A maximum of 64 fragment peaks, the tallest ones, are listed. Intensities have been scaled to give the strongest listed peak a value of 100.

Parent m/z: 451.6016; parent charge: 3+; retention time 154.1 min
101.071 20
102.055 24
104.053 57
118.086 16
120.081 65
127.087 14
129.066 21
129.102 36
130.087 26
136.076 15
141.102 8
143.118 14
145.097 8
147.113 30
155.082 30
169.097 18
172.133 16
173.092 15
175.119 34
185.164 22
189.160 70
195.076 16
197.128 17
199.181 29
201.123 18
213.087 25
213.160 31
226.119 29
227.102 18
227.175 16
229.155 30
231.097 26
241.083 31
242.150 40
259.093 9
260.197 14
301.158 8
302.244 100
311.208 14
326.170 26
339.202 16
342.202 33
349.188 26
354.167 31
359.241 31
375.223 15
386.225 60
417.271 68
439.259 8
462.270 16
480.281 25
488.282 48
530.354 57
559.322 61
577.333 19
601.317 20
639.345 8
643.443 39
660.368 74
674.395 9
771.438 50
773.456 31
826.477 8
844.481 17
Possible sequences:
1) GALLGPALTAELAR: 99%
PTMs: none | Calculated monoisotopic mass: 1351.7823 Da | Mass error: +0.5 ppm | Bonds covered: 9 of 13 | Species: Gallus gallus
Peaks accounted for: 101.07 a2, 102.06 imm E, 129.07 b2, 175.12 y1, 226.12 GPA internal, 242.15 b3, 339.20 LGPA internal, 359.24 y3, 462.27 y9-H2O(2+), 488.28 y4, 559.32 y5, 660.37 y6, 773.46 y7, 826.48 y8-H2O, 844.48 y8

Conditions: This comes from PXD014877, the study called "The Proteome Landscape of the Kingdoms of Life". Recorded for this sample: organism: Gallus gallus; fraction: high-pH fraction 7. Digestion protease: trypsin. For these measurements the instrument was Q Exactive and fragmentation was done by HCD.